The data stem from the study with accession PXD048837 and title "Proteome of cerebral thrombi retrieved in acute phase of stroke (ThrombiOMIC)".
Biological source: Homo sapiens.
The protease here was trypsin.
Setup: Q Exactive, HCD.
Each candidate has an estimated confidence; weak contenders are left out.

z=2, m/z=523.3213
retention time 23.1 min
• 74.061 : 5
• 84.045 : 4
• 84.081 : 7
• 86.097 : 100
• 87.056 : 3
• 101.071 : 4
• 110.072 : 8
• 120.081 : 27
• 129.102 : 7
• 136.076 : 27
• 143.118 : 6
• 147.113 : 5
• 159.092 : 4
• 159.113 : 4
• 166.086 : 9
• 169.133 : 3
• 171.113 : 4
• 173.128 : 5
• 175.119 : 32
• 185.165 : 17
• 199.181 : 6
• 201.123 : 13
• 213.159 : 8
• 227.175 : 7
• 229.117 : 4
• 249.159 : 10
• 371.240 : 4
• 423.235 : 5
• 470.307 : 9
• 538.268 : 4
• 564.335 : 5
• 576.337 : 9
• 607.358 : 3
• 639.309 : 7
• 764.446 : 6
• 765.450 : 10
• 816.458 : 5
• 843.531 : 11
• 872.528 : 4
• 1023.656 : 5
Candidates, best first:
1. IVLLDVPVR + a sodium ion in place of a proton (+21.982 Da) (site open), probability 90%
From protein: Integrin alpha-IIb (ITGA2B, P08514) | Location: 766-774 | Neutral mass: 1044.628 Da
Fragment assignments: 86.097 = Imm-L/I; 175.119 = y1; 185.165 = a2; 199.181 = int LL-CO; 213.159 = b2; 227.175 = int LL; 371.240 = y3; 470.307 = y4; 576.337 = b5; 816.458 = y7-NH3